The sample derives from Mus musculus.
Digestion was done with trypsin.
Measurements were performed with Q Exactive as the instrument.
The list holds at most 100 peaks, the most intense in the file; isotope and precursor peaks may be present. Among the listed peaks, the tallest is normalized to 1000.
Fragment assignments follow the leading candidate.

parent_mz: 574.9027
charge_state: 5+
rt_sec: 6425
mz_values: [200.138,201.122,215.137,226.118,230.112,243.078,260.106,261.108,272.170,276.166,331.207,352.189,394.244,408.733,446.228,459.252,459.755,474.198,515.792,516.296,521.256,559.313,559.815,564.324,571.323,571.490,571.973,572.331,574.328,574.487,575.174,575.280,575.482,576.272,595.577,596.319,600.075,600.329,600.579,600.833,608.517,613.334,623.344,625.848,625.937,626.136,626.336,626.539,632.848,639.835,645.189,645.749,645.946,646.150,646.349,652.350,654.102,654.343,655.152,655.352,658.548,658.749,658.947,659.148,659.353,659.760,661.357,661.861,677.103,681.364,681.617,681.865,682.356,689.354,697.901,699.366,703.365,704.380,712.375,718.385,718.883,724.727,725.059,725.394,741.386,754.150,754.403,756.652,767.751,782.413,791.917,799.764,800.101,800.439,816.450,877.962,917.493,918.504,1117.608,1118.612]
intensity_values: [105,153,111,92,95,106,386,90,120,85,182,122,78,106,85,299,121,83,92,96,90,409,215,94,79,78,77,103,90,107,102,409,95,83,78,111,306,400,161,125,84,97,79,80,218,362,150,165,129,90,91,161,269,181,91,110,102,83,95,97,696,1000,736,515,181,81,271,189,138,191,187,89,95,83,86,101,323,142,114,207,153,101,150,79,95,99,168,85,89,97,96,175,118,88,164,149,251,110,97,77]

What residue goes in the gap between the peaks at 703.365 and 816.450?
The difference is 113.085, which corresponds to leucine or isoleucine (L/I), residue mass 113.084.

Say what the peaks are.
331.207  y3+ +GVR
446.228  y4+ +D
703.365  y6+ +KE
352.189  y6++
816.450  y7+ +L
408.733  y7++
917.493  y8+ +T
459.252  y8++
515.792  y9++ +I
1117.608  y10+ +S
559.313  y10++
632.848  y11++ +F
661.357  y12++ +G
791.917  y14++ +FN
724.727  y19+++
799.764  y21+++ +PQ
260.106  b2+ +MQ
474.198  b4+ +VD
718.385  b12++
652.350  y12-H2O++
243.078  b2-NH3+
571.490  parent-NH3^5
261.108  b2+ isotope
459.755  y8++ isotope
516.296  y9++ isotope
559.815  y10++ isotope
661.861  y12++ isotope
718.883  b12++ isotope
725.059  y19+++ isotope
725.394  y19+++ 2nd isotope
800.101  y21+++ isotope
800.439  y21+++ 2nd isotope
918.504  y8+ isotope
1118.612  y10+ isotope

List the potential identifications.
MQVDPQKYKGIFNGFSITLKEDGVR
Assignment confidence: firm

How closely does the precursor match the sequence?
Theoretical m/z 574.9032; mass error -0.9 ppm.

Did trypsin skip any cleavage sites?
3 missed, following K7, K9 and K20.

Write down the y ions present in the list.
y3, y4, y6, y7, y8, y9, y10, y11, y12, y14, y19 and y21.